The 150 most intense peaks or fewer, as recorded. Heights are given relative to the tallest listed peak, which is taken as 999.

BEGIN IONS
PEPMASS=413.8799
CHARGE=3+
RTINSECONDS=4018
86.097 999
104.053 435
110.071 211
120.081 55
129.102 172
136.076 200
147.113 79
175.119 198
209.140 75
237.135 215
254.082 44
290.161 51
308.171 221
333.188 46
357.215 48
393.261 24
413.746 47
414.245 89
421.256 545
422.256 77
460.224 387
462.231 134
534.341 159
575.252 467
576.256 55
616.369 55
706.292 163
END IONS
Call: HVAIIMDGNNR
Probability: 0.99
Runners-up: none in contention
Precursor mass error: -0.9 ppm
Intensity explained: 82%
Bond coverage: 7 of 10
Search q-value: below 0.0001
From protein: Ditrans,polycis-undecaprenyl-diphosphate synthase ((2E,6E)-farnesyl-diphosphate specific) (uppS, Q88MH6)
Protein positions: 15-25
Precursor neutral mass: 1238.618 Da
Peak labels: [(86.097, "L/I immonium"), (421.256, "b4+"), (575.252, "y5+"), (104.053, "M immonium"), (460.224, "y4+"), (308.171, "b3+"), (237.135, "b2+"), (110.071, "H immonium"), (175.119, "y1+"), (706.292, "y6+"), (534.341, "b5+"), (422.256, "b4+ isotope"), (209.140, "a2+"), (576.256, "y5+ isotope"), (290.161, "b3-H2O+"), (393.261, "a4+")]

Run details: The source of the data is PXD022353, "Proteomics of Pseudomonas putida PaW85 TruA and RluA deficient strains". This one is from Pseudomonas putida KT2440. Sample conditions: strain: PaW85 (KT2440 isogenic); material: whole cells; genotype: wild type; medium: M9 glucose + casamino acids; time: mid-log phase. Cleavage enzyme: trypsin. The mass spectrometer used for acquisition was LTQ Orbitrap XL.